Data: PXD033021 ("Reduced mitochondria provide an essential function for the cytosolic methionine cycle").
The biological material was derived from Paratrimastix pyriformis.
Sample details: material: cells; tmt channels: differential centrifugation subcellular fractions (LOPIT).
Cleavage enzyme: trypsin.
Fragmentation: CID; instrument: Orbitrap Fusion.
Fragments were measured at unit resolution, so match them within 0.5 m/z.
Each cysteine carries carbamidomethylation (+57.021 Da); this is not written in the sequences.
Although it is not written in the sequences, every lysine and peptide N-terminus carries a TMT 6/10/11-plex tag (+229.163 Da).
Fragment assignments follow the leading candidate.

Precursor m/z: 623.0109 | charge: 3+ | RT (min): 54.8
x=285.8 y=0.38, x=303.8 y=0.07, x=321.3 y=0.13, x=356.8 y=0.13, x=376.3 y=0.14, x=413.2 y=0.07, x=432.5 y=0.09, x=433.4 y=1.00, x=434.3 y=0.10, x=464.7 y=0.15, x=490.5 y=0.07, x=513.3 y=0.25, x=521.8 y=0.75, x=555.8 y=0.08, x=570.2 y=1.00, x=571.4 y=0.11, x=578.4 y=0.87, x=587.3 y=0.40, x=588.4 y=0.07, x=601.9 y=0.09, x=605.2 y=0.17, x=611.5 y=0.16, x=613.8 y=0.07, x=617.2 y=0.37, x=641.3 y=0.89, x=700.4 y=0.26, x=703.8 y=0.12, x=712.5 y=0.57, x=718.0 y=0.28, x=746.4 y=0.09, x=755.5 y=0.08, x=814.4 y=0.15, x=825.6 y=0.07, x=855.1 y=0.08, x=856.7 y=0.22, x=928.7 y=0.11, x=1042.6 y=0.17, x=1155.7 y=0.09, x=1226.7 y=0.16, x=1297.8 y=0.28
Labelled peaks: y2 at 433.4; y3 at 570.2; y4 or y10^2 at 641.3; b8^2 at 578.4; b7^2 at 521.8; y5 at 712.5; b3 at 587.3; y3^2 at 285.8; precursor-H2O^3 at 617.2; b10 at 1297.8; b11^2 at 718.0; b4 at 700.4; b7 at 1042.6; b9 at 1226.7; b5 at 814.4; b6^2 at 464.7; y1 at 376.3; y5^2 at 356.8; y4^2 at 321.3; b6 at 928.7; y2 M+1 at 434.3; b8 at 1155.7; b12^2 or y12-H2O^2 at 746.4; y12^2 at 755.5; y6 at 825.6; y6^2 at 413.2; b3 M+1 at 588.4; b9^2 at 613.8
Proposed sequence: QNDINNNLAAHGK 0.99
PTMs: only the fixed ones
Formula: C73[13C]8H133N23[15N]2O25
Precursor mass error: -0.3 ppm
Intensity explained: 85%
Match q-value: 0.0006
Source protein: Vacuolar protein sorting-associated protein 16 (PAPYR_4379, A0ABQ8UMW3)
Neutral mass: 1866.011 Da
Stretches of unproven order: N2-D3